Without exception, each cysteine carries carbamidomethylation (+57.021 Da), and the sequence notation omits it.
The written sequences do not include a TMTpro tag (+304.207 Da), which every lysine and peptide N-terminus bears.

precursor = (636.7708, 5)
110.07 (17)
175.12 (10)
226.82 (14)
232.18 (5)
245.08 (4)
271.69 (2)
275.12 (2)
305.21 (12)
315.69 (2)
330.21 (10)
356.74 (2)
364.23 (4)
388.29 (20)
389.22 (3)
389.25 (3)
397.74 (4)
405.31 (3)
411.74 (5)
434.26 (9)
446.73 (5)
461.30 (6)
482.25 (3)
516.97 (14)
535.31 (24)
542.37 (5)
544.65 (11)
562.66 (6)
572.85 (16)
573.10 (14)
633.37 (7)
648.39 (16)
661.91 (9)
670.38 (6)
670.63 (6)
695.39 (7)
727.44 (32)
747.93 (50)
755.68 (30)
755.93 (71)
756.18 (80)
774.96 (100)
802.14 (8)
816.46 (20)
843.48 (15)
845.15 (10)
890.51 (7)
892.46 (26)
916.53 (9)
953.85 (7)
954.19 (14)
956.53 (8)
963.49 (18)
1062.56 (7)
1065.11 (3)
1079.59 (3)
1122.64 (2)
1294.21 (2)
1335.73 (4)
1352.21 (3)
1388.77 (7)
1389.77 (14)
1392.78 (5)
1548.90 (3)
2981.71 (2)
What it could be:
  ETLEDAVKHPEKYPQLTIR [0.99]
PTMs: only the fixed ones
Formula: C125[13C]21H238N30[15N]6O41
Calculated monoisotopic mass: 3178.8172 Da
Error: +0.1 ppm
Share of listed intensity explained: 50%
Bond coverage: 13 of 18
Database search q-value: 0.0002
Peak identities: 175.12 [y1], 389.25 [y3], 727.44 [y6], 364.23 [y6^2+], 890.51 [y7], 661.91 [y8^2+], 1548.90 [y10], 774.96 [y10^2+], 516.97 [y10^3+], 843.48 [y11^2+], 562.66 [y11^3+], 434.26 [b1], 535.31 [b2], 648.39 [b3], 892.46 [b5], 963.49 [b6], 1062.56 [b7], 747.93 [b8^2+], 816.46 [b9^2+], 544.65 [b9^3+], 633.37 [parent-17^5+], 245.08 [internal-ED], 110.07 [immonium H], 305.21 [intact tag]

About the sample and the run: Digested with trypsin. Instrument of acquisition: Orbitrap Fusion Lumos.